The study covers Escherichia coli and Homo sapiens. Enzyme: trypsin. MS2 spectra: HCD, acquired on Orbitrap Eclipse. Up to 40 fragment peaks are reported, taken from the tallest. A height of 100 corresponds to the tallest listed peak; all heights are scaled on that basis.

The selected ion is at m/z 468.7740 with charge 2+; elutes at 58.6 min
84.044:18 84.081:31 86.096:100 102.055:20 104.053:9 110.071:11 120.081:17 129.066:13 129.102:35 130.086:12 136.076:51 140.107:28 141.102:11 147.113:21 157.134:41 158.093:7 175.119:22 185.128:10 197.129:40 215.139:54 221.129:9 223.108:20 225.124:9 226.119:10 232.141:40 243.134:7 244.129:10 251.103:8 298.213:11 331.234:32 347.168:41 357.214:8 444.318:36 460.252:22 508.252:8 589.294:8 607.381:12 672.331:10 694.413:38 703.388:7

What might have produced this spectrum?
EISYLK(+56.03)K [probable, 90%]

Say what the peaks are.
84.044 = imm. E-H2O | 84.081 = imm. K-NH3 | 86.096 = imm. L/I | 102.055 = a(1) | 129.102 = y(1)-H2O | 130.086 = y(1)-NH3 | 136.076 = imm. Y | 147.113 = y(1) | 215.139 = a(2) | 223.108 = int SY-CO | 225.124 = b(2)-H2O | 243.134 = b(2) | 251.103 = int SY | 298.213 = int LK(+56.03) | 331.234 = y(2) | 444.318 = y(3) | 607.381 = y(4) | 694.413 = y(5)

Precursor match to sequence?
The theoretical value, m/z 468.7737, yields a relative error of +0.7 ppm.

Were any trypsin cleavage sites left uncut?
Zero.

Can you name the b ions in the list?
b2.